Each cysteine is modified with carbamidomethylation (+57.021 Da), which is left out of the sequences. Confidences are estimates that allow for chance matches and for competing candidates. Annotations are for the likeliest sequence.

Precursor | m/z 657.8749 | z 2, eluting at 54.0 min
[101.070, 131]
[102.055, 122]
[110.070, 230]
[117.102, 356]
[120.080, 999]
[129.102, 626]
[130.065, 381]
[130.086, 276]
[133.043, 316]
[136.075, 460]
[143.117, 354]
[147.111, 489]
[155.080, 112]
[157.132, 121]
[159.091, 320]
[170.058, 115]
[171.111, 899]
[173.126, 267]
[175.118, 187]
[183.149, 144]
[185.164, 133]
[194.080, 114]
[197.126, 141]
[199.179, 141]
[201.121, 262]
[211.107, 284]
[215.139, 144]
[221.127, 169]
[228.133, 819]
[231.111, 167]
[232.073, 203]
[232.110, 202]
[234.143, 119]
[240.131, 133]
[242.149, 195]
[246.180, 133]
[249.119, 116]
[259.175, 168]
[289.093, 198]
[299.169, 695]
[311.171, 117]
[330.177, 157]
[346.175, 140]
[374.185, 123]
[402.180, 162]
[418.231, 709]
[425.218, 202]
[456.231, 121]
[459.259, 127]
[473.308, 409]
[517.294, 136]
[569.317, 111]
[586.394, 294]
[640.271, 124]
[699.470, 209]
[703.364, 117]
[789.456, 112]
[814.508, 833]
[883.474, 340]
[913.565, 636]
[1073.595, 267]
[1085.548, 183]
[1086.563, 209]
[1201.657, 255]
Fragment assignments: y1-H2O 129.10; y1-NH3 130.09; imm. C(cam) 133.04; a2 143.12; y1 147.11; b2 171.11; b3 242.15; y2 246.18; internal GAC 289.09; a4 374.19; b4 402.18; y5 473.31; y6 586.39; y7 699.47; y8 814.51; y9 913.57; y10 1073.60; y12 1201.66
Best candidate: LGACVDLLGGLVK, 99%
Modifications: only the fixed ones
Theoretical neutral mass: 1313.7377 Da
Error: -1.9 ppm
Intensity explained: 38%
Stretches of unproven order: G9-L11
Another precursor seems to contribute: VQAMPTFIFMK (2+), giving b2 228.13; b3 299.17; y3 425.22; y7 883.47; y9 1085.55

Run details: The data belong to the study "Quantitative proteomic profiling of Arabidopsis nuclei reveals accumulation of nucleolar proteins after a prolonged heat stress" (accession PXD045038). The sample analysed here came from Arabidopsis thaliana. The study asks how heat stress changes the nuclear proteome of Arabidopsis seedlings. Nuclei were isolated from 15-day-old Col-0 seedlings at 22 °C, after 37 °C for 4 h or 24 h, and after 24 h recovery at 22 °C, with three biological replicates each, and analysed by label-free quantification. Recorded for this sample: strain: Col-0; material: seedling nuclei; time: 15-day-old seedlings; medium: MS medium with 1% sucrose; extract: nuclear protein extract. Protein digestion was performed with trypsin. The experiment used Q Exactive Plus as its mass spectrometer.